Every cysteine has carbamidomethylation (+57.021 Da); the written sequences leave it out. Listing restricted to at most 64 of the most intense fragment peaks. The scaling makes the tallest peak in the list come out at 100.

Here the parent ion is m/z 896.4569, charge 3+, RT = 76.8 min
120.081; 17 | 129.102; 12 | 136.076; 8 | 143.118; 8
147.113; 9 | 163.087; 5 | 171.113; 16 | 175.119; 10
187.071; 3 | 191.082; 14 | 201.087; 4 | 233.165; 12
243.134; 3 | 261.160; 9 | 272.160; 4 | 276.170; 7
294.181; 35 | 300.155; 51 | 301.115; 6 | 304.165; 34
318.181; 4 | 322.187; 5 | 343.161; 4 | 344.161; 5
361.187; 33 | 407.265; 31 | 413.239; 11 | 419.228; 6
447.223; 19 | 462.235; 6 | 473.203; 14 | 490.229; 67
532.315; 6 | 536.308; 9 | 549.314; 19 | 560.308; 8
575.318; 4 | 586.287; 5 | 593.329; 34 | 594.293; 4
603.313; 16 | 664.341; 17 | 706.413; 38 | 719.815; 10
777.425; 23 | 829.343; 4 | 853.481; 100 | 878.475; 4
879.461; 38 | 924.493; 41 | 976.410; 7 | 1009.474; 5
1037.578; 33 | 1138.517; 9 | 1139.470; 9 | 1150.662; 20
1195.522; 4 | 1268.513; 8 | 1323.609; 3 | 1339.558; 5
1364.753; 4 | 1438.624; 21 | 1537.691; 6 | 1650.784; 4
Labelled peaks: 120.081 [imm F], 136.076 [imm Y], 143.118 [a2], 171.113 [b2], 175.119 [y1], 272.160 [a3], 300.155 [b3], 301.115 [int(GQD)], 322.187 [y2], 343.161 [int(QDV)], 490.229 [int(FIDN)], 549.314 [y4], 664.341 [y5], 719.815 [b12^2], 777.425 [y6], 924.493 [y7], 1009.474 [b8], 1037.578 [y8], 1138.517 [b9], 1150.662 [y9], 1364.753 [y11], 1438.624 [b12], 1537.691 [b13], 1650.784 [b14]
Shortlist: {"VAEYFRDQEGQDVLLFIDNIFR": "very high"}
Mods: none
Formula: C123H183N31O37
Theoretical neutral mass: 2686.3391 Da
Share of listed intensity explained: 41%
Protein match: ATP synthase F(1) complex subunit beta, mitochondrial (ATP5F1B, P06576)
Position in protein: 289-310
Taxon: Homo sapiens
Measured neutral mass: 2686.349 Da
Order not shown by the fragments: V1-A2, Y4-Q8, G10-Q11, N19-I20

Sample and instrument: Material from Homo sapiens was analysed. Sample conditions: clinical group: histologically normal; time: adult; material: natural killer cells; extract: basic reversed-phase peptide fractionation; method: basic reversed-phase fractionation, LTQ Orbitrap Elite; fraction: 11. Fragmentation = HCD.